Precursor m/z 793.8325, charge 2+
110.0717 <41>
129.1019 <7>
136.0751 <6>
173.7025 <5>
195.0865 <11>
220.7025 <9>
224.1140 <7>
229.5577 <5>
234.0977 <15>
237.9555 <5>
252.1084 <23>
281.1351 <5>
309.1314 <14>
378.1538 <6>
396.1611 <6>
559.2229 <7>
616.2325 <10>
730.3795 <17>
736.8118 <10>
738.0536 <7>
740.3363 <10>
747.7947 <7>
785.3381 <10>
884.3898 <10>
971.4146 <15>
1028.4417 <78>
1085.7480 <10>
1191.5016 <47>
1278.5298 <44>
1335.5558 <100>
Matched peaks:
  740.3363 y8
  884.3898 y10 +GS
  971.4146 y11 +S
  1028.4417 y12 +G
  1191.5016 y13 +Y
  1278.5298 y14 +S
  1335.5558 y15 +G
  736.8118 y16(2+) +H
  252.1084 b3 +GGH
  309.1314 b4 +G
  396.1611 b5 +S
  559.2229 b6 +Y
  234.0977 b3-H2O
  378.1538 b5-H2O
  747.7947 b17-NH3(2+)
  224.1140 a3
  281.1351 a4
  195.0865 internal GH
  110.0717 H immonium
  136.0751 Y immonium
Likeliest peptide: GGHGSYGSGSSSGGYRGG
Match confidence: 90%
PTMs: none | Molecular formula: C63H91N23O26 | Calculated monoisotopic mass: 1585.6506 Da | Precursor error: -0.1 ppm | Share of listed intensity explained: 84% | Bond coverage: 8 of 17 | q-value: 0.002 | From protein: Keratin, type II cytoskeletal 1 (KRT1, P04264) | Position in protein: 573-590

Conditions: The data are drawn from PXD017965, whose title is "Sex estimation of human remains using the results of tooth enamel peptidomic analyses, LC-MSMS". The sample material stems from Homo sapiens. Conditions of this sample: material: tooth enamel (archaeological remains). No digest: the peptides were measured without adding a protease. Mass spectrometer: Q Exactive.